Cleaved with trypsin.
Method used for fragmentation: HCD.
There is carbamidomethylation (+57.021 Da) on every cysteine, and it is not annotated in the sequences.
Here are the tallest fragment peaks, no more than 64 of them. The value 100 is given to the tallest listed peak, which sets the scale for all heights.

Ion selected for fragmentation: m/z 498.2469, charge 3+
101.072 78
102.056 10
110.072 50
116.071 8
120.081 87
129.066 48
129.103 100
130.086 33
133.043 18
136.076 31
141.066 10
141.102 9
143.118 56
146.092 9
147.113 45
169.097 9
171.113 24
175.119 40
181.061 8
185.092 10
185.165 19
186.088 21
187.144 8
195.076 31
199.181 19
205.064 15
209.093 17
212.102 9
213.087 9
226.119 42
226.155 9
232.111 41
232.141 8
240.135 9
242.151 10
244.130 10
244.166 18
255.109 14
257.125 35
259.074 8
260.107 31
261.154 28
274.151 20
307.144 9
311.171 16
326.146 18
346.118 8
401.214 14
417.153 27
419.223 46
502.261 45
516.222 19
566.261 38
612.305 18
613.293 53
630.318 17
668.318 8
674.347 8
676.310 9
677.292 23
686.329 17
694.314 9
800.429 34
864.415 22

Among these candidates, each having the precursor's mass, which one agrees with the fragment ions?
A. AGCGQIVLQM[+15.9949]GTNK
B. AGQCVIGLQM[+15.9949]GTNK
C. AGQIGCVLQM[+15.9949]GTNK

The answer is B.

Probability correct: 99%
Peak identities: a(2) = 101.072 | b(2) = 129.066 | y(1)-H2O = 129.103 | y(1)-NH3 = 130.086 | imm C(cam) = 133.043 | y(1) = 147.113 | y(2)-NH3 = 244.130 | b(3) = 257.125 | y(2) = 261.154 | internal GQC = 346.118 | y(4)-H2O = 401.214 | b(4) = 417.153 | y(4) = 419.223 | y(5)-CH4SO = 502.261 | b(5) = 516.222 | y(5) = 566.261 | y(6)-CH4SO = 630.318 | b(7)-H2O = 668.318 | y(6)-H2O = 676.310 | y(6)-NH3 = 677.292 | b(7) = 686.329 | y(6) = 694.314 | y(8)-CH4SO = 800.429 | y(8) = 864.415